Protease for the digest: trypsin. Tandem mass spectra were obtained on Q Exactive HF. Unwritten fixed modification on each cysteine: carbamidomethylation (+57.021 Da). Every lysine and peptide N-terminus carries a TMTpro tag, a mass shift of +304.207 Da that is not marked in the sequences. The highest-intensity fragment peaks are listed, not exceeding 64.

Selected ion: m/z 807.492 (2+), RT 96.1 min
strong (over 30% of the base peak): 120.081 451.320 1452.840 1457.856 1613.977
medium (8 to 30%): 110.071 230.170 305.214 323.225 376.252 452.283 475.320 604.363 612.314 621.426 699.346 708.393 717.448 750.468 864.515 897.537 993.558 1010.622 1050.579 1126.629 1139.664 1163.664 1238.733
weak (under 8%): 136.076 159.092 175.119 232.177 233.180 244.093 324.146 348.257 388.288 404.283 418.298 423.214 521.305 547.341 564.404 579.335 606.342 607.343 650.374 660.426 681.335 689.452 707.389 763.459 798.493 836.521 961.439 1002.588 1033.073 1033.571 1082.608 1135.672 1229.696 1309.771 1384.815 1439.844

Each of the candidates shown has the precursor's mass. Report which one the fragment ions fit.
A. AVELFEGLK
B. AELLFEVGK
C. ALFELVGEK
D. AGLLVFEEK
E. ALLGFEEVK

The answer is A, AVELFEGLK. Matched b and y ions by option: 16 for A, 4 for B, 4 for C, 4 for D and 4 for E.

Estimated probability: 99%
Fragment ions: 451.320 = y1 +K; 564.404 = y2 +L; 621.426 = y3 +G; 750.468 = y4 +E; 897.537 = y5 +F; 1010.622 = y6 +L; 1139.664 = y7 +E; 1238.733 = y8 +V; 376.252 = b1 +A; 475.320 = b2 +V; 604.363 = b3 +E; 717.448 = b4 +L; 864.515 = b5 +F; 993.558 = b6 +E; 1050.579 = b7 +G; 1163.664 = b8 +L; 348.257 = a1; 689.452 = a4; 836.521 = a5; 1135.672 = a8; 798.493 = prec-H2O^2; 1613.977 = prec; 120.081 = immonium F; 305.214 = whole tag